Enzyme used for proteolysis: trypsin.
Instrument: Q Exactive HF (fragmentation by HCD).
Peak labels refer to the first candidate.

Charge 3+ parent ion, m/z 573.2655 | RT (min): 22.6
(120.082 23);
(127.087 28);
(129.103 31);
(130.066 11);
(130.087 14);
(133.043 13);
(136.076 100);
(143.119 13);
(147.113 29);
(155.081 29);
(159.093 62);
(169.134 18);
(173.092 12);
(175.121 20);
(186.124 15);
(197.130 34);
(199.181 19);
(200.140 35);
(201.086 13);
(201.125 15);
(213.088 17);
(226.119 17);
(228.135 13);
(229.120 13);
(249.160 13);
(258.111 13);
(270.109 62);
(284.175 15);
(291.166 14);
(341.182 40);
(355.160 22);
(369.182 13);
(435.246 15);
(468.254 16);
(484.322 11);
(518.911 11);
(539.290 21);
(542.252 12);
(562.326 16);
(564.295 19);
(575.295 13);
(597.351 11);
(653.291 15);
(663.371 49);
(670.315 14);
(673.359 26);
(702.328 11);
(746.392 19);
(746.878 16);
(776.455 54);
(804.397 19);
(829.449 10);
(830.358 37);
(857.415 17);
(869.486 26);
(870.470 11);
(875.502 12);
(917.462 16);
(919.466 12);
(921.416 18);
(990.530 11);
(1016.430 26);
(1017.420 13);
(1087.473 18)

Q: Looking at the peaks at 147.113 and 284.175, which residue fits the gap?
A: A difference of 137.062 is observed; it matches histidine (H), residue mass 137.059.

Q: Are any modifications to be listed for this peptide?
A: Yes, modified as follows: carbamidomethylation on C9.

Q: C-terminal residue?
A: Lysine, i.e. K.

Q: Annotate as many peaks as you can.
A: [(147.113, "y1+"), (284.175, "y2+"), (542.252, "y4+"), (670.315, "y5+"), (830.358, "y6+"), (1016.430, "y7+"), (1087.473, "y8+"), (518.911, "y13+++"), (129.103, "y1-H2O+"), (130.087, "y1-NH3+"), (653.291, "y5-NH3+"), (226.119, "internal PGA"), (258.111, "internal GAE"), (355.160, "internal PGAE"), (133.043, "Imm-C(cam)"), (136.076, "Imm-Y"), (159.093, "Imm-W")]

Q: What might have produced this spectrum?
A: YPGAELAWC[Carbamidomethyl]QEEHK (99%)
Likely also present: GPDVLTATVSGK [z=2] - b2+ 155.081, b3+ 270.109, y3+ 291.166, y6+ 562.326, y7+ 663.371, y8+ 776.455